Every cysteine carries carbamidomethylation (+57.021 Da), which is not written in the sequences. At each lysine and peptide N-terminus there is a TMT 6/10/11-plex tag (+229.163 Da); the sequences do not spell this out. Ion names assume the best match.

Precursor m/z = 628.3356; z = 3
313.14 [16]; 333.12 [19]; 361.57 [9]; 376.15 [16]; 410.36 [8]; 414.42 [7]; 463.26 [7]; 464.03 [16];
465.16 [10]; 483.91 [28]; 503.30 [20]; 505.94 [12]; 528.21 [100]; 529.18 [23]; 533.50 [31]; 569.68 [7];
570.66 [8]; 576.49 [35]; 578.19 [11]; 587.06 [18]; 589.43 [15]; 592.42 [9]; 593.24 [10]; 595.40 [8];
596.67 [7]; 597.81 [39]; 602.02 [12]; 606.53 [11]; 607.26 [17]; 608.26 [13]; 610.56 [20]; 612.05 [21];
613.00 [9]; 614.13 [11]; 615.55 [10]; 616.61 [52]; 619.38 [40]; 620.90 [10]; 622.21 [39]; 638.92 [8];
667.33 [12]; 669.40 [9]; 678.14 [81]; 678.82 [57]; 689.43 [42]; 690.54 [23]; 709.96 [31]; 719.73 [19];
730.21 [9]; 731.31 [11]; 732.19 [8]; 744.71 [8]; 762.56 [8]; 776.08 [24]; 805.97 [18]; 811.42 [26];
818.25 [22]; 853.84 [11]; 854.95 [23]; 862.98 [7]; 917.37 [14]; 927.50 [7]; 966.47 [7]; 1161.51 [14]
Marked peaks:
333.12  y3 +ASR
503.30  y5 +GL
689.43  y7 +GE
818.25  y8 +E
917.37  y9 +V
1161.51  y11 +PM[+15.9949]
678.14  y13(2+) +PP
414.42  b2 +LA
528.21  b3 +N
966.47  b7
533.50  b8(2+) +V
597.81  b9(2+) +E
776.08  b13(2+)
811.42  b14(2+) +A
854.95  b15(2+) +S
607.26  b4-H2O
622.21  prec-H2O(3+)
529.18  b3 M+1
690.54  y7 M+1
Possible sequences: {"LANPPPM[+15.9949]VEGEGLASR": 0.99}
Chemical formula: C78[13C]4H136N21[15N]O26S | Calculated mass: 1881.9821 Da | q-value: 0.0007 | Observed mass: 1881.985 Da | Stretches of unproven order: L1-A2, P6-M7, G10-E11, G12-L13

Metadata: The study covers Homo sapiens and Mus musculus. Experimental condition: material: hippocampus; tmt channels: Ubqln2 knockout and wild type littermates mixed; method: TMT10-plex SPS-MS3, Orbitrap Fusion; fraction: 3. Proteins were proteolysed with trypsin. Ion dissociation was performed by CID. Fragment m/z values are accurate only to about 0.5.